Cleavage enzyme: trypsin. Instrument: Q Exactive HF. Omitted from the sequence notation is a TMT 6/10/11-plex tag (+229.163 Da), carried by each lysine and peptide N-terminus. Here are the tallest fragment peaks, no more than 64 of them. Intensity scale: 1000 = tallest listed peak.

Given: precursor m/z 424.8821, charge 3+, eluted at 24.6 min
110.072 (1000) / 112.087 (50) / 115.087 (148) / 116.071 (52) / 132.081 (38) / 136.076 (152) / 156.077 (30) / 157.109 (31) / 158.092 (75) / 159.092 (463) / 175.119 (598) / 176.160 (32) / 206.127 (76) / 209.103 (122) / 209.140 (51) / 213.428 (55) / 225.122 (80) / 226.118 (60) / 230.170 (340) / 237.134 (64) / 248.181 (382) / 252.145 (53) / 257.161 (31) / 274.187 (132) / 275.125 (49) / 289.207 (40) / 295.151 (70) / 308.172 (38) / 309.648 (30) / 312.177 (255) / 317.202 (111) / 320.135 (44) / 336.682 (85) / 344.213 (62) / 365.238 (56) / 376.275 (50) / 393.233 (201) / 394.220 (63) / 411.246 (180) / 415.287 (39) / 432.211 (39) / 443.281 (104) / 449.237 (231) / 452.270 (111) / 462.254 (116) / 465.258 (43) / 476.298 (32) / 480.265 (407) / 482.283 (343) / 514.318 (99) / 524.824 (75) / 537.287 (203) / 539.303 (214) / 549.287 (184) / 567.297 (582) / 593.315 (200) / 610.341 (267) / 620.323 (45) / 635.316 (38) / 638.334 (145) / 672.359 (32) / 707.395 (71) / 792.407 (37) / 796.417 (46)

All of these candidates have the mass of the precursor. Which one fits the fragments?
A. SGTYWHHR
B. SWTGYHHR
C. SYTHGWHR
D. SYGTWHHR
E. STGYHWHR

D: SYGTWHHR. Tally of matched b and y ions: 7 for A, 5 for B, 4 for C, 9 for D and 5 for E.

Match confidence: very high, 99%
Explained peaks: 110.072 is immonium H | 175.119 is y1 | 159.092 is immonium W | 480.265 is b2 | 230.170 is tag ion | 312.177 is y2 | 449.237 is y3 | 537.287 is b3 | 136.076 is immonium Y | 638.334 is b4 | 462.254 is b2-18 | 452.270 is a2 | 317.202 is b1 | 225.122 is y3^2+ | 158.092 is y1-17 | 295.151 is y2-17 | 112.087 is immonium R-17 | 275.125 is internal HH | 620.323 is b4-18 | 289.207 is a1 | 432.211 is y3-17 | 635.316 is y4 | 157.109 is y1-18 | 309.648 is y4-17^2+
Probably mixed in: YSSPQAHVR, 3+, precursor 425.23. Ions: 274.187 is y2 | 411.246 is y3 | 482.283 is y4 | 567.297 is b3 | 610.341 is y5 | 707.395 is y6 | 792.407 is b5